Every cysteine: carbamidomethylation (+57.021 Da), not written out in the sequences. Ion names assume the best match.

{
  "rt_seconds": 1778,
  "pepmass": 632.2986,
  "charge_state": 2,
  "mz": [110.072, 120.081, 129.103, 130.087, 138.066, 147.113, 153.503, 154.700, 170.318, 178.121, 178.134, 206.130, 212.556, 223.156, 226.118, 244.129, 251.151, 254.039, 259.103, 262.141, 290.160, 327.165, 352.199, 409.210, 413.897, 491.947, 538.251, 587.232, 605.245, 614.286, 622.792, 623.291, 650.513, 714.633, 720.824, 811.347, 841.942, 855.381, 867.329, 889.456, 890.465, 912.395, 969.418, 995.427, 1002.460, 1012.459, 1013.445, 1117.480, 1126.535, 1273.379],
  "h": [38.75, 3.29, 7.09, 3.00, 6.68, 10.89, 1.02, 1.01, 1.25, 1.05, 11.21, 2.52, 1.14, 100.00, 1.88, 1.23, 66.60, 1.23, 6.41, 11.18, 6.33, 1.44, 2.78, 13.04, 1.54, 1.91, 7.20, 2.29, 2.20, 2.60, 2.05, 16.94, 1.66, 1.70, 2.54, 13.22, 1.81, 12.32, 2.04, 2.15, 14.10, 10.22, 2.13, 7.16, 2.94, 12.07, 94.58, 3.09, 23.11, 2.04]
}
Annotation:
mz,ion
147.113,y1 +K
262.141,y2 +D
409.210,y3 +F
538.251,y4 +E
811.347,y7 +GSQ[+0.9840]
912.395,y8 +T
1013.445,y9 +T
1126.535,y10 +I
251.151,b2 +HI
352.199,b3 +T
855.381,b8
1002.460,b9 +F
1117.480,b10 +D
129.103,y1-H2O
130.087,y1-NH3
244.129,y2-H2O
995.427,y9-H2O
223.156,a2
623.291,p-H2O^2
110.072,H immonium
120.081,F immonium
Best hit: HITTGSQ[+0.9840]EFDK
Confidence: 99%
Mods: deamidation on Q7
Cleavages seen: 8 of 10
Protein: Meiotic recombination protein DMC1/LIM15 homolog (DMC1, Q14565)
Protein positions: 100-110
Neutral mass: 1262.583 Da

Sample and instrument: The sample was sourced from Homo sapiens. Fragmentation was carried out by HCD.